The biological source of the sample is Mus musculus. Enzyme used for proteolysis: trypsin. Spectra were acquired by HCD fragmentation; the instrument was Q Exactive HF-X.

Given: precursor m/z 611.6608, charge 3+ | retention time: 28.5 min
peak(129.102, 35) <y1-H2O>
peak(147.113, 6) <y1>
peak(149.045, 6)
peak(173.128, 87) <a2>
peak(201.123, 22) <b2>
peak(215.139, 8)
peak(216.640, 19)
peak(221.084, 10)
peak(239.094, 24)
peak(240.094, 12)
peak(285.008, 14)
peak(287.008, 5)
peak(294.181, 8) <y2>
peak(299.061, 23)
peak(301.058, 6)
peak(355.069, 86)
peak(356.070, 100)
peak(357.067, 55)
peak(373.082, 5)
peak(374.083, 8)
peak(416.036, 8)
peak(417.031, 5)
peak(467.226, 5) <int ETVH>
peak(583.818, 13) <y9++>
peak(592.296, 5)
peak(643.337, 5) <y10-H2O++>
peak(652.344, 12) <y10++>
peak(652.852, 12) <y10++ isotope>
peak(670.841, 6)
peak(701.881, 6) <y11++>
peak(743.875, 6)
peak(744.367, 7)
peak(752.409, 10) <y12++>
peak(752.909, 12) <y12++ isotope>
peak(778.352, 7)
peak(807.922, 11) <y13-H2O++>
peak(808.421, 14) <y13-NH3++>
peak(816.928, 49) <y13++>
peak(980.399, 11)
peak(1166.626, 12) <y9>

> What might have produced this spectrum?
TVETVHPVRDNYKFK (confidence 99%)

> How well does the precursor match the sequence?
Against the calculated m/z of 611.6600, the error is +1.4 ppm.

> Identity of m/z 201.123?
m/z 201.123 is b2: the first 2 residues (TV), charge 1+.

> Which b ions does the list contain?
b2.

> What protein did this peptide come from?
HECT domain E3 ubiquitin protein ligase 4 (Hectd4, E9Q2E4), residues 1069 to 1083.